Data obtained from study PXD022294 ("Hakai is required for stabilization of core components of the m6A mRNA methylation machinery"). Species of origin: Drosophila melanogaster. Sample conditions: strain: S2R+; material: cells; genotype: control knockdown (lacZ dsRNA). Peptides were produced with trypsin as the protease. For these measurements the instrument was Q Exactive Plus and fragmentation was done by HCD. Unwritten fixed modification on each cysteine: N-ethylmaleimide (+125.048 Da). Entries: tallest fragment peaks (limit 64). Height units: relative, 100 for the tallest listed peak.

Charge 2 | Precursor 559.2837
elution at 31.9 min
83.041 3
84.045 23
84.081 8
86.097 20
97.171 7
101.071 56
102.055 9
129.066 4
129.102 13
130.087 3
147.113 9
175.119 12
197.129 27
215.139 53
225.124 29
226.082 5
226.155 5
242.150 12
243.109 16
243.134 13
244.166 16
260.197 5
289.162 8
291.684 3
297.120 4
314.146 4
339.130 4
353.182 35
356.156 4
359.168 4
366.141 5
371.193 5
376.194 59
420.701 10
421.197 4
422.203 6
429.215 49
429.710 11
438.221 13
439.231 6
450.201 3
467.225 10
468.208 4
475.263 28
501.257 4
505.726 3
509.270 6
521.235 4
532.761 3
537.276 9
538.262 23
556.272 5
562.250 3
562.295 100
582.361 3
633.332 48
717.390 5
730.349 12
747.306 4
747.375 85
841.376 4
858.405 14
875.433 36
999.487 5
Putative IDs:
  ELQNASVSNR | 0.99
Mods: none
Theoretical neutral mass: 1116.5523 Da
Precursor mass error: +0.4 ppm
Bonds covered: 8 of 9
Organism: Drosophila melanogaster
Peak identities: 84.045 is E-H2O immonium | 86.097 is L/I immonium | 101.071 is Q immonium | 102.055 is a(1) | 175.119 is y(1) | 215.139 is a(2) | 225.124 is b(2)-H2O | 242.150 is internal LQ | 243.109 is internal QN | 243.134 is b(2) | 289.162 is y(2) | 314.146 is internal QNA | 353.182 is b(3)-H2O | 359.168 is y(3)-NH3 | 371.193 is b(3) | 376.194 is y(3) | 429.215 is y(8)-H2O++ | 429.710 is y(8)-NH3++ | 438.221 is y(8)++ | 467.225 is b(4)-H2O | 468.208 is b(4)-NH3 | 475.263 is y(4) | 538.262 is b(5)-H2O | 556.272 is b(5) | 562.295 is y(5) | 633.332 is y(6) | 730.349 is y(7)-NH3 | 747.375 is y(7) | 858.405 is y(8)-NH3 | 875.433 is y(8)